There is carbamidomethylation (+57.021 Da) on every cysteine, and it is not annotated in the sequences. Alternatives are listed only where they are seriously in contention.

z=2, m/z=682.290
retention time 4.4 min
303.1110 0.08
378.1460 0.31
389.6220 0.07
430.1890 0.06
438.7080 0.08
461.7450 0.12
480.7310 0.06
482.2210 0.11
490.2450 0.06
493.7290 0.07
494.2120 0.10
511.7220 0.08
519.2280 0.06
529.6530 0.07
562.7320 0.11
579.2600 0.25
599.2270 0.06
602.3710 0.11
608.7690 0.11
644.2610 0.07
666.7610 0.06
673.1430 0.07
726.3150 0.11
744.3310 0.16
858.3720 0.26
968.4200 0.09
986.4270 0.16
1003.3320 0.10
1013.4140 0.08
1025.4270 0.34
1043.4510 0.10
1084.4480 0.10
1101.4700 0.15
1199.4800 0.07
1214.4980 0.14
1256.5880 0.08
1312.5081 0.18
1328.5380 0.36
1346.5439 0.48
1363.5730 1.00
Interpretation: QREDNTNQGGGGM
Match probability: 0.99
Mods: none | Elemental formula: C50H82N20O23S | Monoisotopic mass: 1362.5582 Da | Bonds covered: 6 of 12 | From protein: Outer membrane receptor for ferrienterochelin and colicins (SAMN05444388_103236, A0A1M5KW87) | Residues: 792-804 | Protein's organism: Flavobacterium johnsoniae | Precursor neutral mass: 1362.565 Da
Assignments: 378.1460 y5, 744.3310 b6, 858.3720 b7, 986.4270 b8, 1043.4510 b9, 579.2600 b11^2, 1214.4980 b12, 303.1110 y4-18, 726.3150 b6-18, 968.4200 b8-18, 1025.4270 b9-18, 1363.5730 precursor

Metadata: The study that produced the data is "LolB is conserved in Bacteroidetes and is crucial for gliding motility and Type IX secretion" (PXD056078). Species of origin: Flavobacterium johnsoniae. Proteolysis was carried out with trypsin. Acquisition instrument: timsTOF Pro.